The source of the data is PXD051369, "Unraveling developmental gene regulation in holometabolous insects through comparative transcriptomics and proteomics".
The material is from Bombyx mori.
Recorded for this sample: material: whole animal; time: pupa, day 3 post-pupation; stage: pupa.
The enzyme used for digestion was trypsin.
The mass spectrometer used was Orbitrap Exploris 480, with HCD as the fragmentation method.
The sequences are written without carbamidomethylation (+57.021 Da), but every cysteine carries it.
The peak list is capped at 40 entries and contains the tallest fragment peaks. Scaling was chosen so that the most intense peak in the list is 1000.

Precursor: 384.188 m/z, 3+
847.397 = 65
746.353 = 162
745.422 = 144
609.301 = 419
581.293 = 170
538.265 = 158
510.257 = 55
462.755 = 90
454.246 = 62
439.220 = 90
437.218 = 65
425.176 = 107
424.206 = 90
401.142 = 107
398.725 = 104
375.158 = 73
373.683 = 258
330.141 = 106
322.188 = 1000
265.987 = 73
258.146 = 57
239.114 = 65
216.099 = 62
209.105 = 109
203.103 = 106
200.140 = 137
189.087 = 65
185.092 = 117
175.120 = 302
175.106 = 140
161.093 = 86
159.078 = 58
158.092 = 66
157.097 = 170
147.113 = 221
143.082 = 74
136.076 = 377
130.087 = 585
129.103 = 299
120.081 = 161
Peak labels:
  322.188 y2
  609.301 y5
  175.120 y1
  373.683 y6++
  746.353 y6
  120.081 imm. F
  538.265 y4
  175.106 a2
  185.092 b2-H2O
  209.105 HA internal
  425.176 HATD internal
  203.103 b2
  424.206 y7++
  158.092 y1-NH3
  239.114 TH internal
  437.218 y3
  847.397 y7
Proposed peptide: TTTTHATDFR
Reliability: 0.99
Formula: C48H75N15O18
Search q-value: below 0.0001
Protein match: Uncharacterized protein (A0A8R1WLM5)
Protein positions: 374-383
Species: Bombyx mori
Neutral mass: 1149.542 Da
Order not fixed by the main ion series: none